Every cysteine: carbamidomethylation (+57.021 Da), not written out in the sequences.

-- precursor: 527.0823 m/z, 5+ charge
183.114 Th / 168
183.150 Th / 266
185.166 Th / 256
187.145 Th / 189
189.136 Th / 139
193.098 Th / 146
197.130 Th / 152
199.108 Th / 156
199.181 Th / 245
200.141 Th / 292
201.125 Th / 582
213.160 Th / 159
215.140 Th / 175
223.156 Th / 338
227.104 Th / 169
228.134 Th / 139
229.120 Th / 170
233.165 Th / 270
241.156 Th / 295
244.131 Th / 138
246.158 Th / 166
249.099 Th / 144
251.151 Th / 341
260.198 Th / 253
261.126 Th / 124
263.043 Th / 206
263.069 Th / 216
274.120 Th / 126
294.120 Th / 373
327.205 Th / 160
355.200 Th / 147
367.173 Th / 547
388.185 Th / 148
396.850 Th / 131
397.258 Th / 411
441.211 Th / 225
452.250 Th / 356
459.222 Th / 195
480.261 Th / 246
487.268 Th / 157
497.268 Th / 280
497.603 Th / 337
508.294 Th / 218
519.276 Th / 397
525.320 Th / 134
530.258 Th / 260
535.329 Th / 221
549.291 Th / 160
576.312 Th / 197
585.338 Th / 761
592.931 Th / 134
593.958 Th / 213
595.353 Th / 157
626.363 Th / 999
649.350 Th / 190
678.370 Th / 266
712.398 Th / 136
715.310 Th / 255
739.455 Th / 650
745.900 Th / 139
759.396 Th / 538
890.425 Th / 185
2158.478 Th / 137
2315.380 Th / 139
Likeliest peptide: SGDKAAIKEHLFGYM(ox)DLLTQHIK, secure, 99%
Modifications: oxidation on M15
Chemical formula: C118H187N31O35S
Calculated mass: 2630.3527 Da
Mass error: +8.5 ppm
Explained intensity: 39%
Bonds covered: 13 of 22
Taxon: Kuenenia stuttgartiensis
Observed mass: 2630.375 Da
Order not fixed by the main ion series: S1-K4, I7-H10, L11-F12, M15-D16, I22-K23
Marked peaks: 260.198 -> y2 +IK, 397.258 -> y3 +H, 525.320 -> y4 +Q, 626.363 -> y5 +T, 739.455 -> y6 +L, 388.185 -> b4, 459.222 -> b5 +A, 530.258 -> b6 +A, 519.276 -> b10^2, 649.350 -> b12^2 +LF, 452.250 -> b13^3 +G, 759.396 -> b14^2 +Y, 890.425 -> b16^2 +M(ox)D, 593.958 -> b16^3, 508.294 -> y4-NH3, 549.291 -> y9-NH3^2, 441.211 -> b5-H2O, 367.173 -> int TQH, 480.261 -> int LTQH

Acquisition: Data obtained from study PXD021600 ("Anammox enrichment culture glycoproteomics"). Species listed for the study: Candidatus Kuenenia stuttgartensis and Candidatus Brocadia sapporoensis. Recorded for this sample: material: enrichment culture biomass. Protein digestion was performed with trypsin. Run on Q Exactive, fragmented with HCD.